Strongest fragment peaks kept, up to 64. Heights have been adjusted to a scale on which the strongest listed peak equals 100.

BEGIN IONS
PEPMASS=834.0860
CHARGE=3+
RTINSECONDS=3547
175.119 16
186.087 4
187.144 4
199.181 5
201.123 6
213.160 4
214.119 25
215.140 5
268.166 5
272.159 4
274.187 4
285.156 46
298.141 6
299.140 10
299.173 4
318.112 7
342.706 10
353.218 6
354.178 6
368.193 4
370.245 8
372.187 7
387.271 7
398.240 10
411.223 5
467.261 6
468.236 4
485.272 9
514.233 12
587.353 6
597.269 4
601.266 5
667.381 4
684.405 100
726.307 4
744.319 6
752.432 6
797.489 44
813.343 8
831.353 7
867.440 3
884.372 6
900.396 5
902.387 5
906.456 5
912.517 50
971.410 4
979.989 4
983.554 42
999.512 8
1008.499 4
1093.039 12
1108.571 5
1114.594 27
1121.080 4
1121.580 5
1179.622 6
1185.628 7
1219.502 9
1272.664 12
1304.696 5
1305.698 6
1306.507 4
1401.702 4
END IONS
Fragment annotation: y_1 +R at 175.119 | y_2 +V at 274.187 | y_3 +L at 387.271 | y_5 +AE at 587.353 | y_6 +P at 684.405 | y_6^2 at 342.706 | y_7 +L at 797.489 | y_8 +D at 912.517 | y_9 +A at 983.554 | y_10 +M at 1114.594 | y_11 +A at 1185.628 | y_12 +S at 1272.664 | y_13 +E at 1401.702 | y_19^2 at 1008.499 | b_2 +VN at 214.119 | b_3 +A at 285.156 | b_4 +I at 398.240 | b_5 +S at 485.272 | b_8 +PGL at 752.432 | y_3-NH3 at 370.245 | y_6-NH3 at 667.381 | b_5-H2O at 467.261 | int(NA) at 186.087 | int(IS) at 201.123 | int(LV) at 213.160 | int(PGL) at 268.166 | int(AIS) at 272.159 | int(PAE) at 298.141 | int(NAI) at 299.173 | int(MAD) at 318.112 | int(LPAE) at 411.223 | int(PGLMD) at 514.233
Candidate sequences: {"VNAISPGLMDTESAMADLPAELVR": "very high"}
Formula: C106H178N28O37S2
Monoisotopic mass: 2499.2349 Da
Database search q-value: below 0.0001
From protein: Short chain dehydrogenase/reductase (FRAAL4034, Q0RIJ2)
Taxon: Frankia alni

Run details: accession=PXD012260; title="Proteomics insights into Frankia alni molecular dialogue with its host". Species of origin: Frankia alni ACN14a. The sample: strain: ACN14a. The digesting enzyme was trypsin. The experiment used Q Exactive as its mass spectrometer.